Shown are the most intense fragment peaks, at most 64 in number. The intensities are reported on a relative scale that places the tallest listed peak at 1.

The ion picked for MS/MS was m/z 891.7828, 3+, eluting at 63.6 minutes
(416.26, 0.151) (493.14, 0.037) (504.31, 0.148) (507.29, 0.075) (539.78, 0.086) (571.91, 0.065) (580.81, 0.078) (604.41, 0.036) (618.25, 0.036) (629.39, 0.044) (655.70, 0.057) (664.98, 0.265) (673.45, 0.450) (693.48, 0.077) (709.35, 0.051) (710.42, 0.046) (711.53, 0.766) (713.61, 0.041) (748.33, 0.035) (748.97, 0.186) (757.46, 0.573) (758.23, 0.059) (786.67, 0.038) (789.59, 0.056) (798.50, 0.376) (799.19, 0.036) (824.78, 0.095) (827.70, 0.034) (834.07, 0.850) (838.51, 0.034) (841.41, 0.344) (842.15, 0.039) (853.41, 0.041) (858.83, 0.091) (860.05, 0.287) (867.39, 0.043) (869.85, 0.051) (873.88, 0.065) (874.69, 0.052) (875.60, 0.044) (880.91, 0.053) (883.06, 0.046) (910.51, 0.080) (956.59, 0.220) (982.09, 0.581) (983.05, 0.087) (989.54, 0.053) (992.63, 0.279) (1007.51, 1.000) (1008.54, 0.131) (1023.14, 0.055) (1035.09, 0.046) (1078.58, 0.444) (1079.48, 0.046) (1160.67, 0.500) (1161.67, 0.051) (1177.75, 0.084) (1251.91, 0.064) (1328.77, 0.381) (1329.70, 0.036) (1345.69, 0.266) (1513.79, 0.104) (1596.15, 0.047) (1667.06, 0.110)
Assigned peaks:
709.35,y7
853.41,y9
910.51,y10
1007.51,y11
504.31,y11(2+)
1078.58,y12
539.78,y12(2+)
1177.75,y13
1345.69,y15
673.45,y15(2+)
1513.79,y17
757.46,y17(2+)
841.41,y19(2+)
982.09,y22(2+)
416.26,b2
711.53,b5
992.63,b8
1160.67,b10
1328.77,b12
713.61,b13(2+)
798.50,b15(2+)
1667.06,b16
834.07,b16(2+)
604.41,y6-18
989.54,y11-18
693.48,b5-18
789.59,b15-18(2+)
1008.54,y11 iso1
1079.48,y12 iso1
1161.67,b10 iso1
1329.70,b12 iso1
Hits:
* (+229.16)-GEPPTPPSPAPAPAVAPGGSSESSSGR 90%
Molecular formula: C111[13C]4H182N31[15N]O41
Theoretical neutral mass: 2672.3245 Da
Error: +0.8 ppm
Share of listed intensity explained: 77%
Backbone bonds with an ion: 12 of 26
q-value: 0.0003
From protein: Protein capicua homolog (CIC, Q96RK0)
Measured neutral mass: 2672.327 Da

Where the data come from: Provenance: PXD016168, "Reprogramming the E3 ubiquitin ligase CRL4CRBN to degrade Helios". Material from Homo sapiens was analysed. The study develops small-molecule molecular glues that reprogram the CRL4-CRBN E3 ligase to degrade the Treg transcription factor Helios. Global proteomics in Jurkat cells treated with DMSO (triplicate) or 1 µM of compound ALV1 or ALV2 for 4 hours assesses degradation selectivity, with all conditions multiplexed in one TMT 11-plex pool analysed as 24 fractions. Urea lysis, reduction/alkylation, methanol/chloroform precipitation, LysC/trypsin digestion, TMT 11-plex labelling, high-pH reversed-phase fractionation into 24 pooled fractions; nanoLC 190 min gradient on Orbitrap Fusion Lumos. Digestion of the proteins employed trypsin. Acquisition details: instrument Orbitrap Fusion Lumos, fragmentation CID. Fragments were measured at unit resolution, so match them within 0.5 m/z.